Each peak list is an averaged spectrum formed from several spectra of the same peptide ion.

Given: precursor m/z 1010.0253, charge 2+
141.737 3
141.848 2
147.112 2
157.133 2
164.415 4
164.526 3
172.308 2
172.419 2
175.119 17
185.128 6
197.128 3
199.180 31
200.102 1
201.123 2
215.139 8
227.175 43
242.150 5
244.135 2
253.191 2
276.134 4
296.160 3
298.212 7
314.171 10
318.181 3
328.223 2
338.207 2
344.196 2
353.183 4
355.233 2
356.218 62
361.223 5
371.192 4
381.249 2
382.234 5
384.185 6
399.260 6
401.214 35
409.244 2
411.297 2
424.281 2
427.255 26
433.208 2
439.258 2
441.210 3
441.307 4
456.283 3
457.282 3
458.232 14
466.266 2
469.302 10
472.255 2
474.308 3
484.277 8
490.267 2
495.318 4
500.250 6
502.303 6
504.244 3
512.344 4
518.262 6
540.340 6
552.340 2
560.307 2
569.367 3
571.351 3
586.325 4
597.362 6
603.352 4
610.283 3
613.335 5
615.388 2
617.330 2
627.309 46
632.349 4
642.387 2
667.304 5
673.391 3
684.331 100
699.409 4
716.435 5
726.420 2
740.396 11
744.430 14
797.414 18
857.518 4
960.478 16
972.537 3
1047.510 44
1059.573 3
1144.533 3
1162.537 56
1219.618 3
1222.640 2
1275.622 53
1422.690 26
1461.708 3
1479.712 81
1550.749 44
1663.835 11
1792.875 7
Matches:
- ILELAGFLDSYIPE[+57.0215]PER, 65%
- ILELAGFLDSYIPEPE[+57.0215]R, 30%
Marked peaks, taking the likeliest candidate:
y5: 684.331
y12: 1479.712
b3: 356.218
y9: 1162.537
y10: 1275.622
y13: 1550.749
y8: 1047.510
b2: 227.175
y3: 401.214
a2: 199.180
int(LELA): 427.255
y11: 1422.690
y6: 797.414
y1: 175.119
y7: 960.478
b7: 744.430
y14: 1663.835
int(ELA): 314.171
b4: 469.302
y15: 1792.875
b6: 597.362
b5: 540.340
int(LA): 185.128
y3-NH3: 384.185
a7: 716.435
int(LAG): 242.150
y5-NH3: 667.304
a5: 512.344
int(AGF): 276.134
int(ELAG): 371.192
a4: 441.307
b8: 857.518
int(ELA-H2O): 296.160
a6: 569.367
int(GFL): 318.181
b10: 1059.573
b9: 972.537
y12-H2O: 1461.708
y9-H2O: 1144.533
a3: 328.223
b7-H2O: 726.420
int(LA-CO): 157.133
b11: 1222.640
int(GFLD): 433.208
b3-H2O: 338.207

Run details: The analysed material came from Escherichia coli. The data were collected using HCD fragmentation.